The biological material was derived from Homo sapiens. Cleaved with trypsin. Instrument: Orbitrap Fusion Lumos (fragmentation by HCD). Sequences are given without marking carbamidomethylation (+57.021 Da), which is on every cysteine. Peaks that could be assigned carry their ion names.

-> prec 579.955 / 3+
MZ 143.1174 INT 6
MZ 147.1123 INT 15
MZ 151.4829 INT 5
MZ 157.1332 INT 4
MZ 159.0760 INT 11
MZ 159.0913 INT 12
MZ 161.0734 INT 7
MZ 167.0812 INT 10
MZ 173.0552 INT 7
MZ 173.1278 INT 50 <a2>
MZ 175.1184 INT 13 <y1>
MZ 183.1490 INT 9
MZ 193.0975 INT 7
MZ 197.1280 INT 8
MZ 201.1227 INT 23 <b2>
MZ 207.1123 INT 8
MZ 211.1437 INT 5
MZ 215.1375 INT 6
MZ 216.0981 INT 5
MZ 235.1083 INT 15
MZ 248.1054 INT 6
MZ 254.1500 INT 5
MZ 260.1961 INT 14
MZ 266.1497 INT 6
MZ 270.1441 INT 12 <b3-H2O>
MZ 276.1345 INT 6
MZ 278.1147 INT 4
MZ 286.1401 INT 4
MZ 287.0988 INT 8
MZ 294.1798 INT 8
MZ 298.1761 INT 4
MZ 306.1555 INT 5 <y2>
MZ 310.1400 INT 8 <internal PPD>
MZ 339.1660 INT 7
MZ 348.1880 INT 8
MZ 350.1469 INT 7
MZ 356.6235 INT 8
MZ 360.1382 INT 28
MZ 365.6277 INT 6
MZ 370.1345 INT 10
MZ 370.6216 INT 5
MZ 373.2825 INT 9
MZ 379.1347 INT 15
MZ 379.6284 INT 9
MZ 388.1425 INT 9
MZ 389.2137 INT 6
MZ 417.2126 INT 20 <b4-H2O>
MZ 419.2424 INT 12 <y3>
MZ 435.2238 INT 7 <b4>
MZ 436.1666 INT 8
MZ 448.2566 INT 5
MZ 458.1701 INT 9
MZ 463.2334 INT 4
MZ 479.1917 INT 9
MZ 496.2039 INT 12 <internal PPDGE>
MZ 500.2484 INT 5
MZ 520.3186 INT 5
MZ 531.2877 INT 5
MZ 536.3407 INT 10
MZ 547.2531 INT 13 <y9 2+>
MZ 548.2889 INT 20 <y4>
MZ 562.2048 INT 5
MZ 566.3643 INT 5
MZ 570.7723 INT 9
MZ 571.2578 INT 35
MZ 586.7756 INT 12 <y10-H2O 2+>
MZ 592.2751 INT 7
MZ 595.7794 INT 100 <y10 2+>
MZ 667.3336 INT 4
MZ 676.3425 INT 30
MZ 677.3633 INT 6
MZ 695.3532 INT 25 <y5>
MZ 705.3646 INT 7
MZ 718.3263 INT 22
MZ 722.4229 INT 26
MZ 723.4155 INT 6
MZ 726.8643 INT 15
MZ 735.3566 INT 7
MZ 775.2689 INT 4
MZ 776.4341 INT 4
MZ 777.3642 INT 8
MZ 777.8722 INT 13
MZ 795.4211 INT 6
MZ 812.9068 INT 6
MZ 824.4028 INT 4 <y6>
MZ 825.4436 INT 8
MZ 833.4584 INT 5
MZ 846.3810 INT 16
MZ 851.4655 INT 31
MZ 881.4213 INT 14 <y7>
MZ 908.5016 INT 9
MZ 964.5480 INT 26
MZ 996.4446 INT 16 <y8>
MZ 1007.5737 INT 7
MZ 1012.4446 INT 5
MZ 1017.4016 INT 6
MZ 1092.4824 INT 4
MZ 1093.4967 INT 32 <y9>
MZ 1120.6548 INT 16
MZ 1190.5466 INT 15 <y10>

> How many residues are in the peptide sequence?
15 residues.

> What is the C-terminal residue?
R (arginine).

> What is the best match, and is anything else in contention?
SISFIPPDGEFELMR (high)

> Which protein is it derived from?
AP-2 complex subunit mu (AP2M1, Q96CW1), residues 262 to 276.

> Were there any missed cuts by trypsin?
It has none.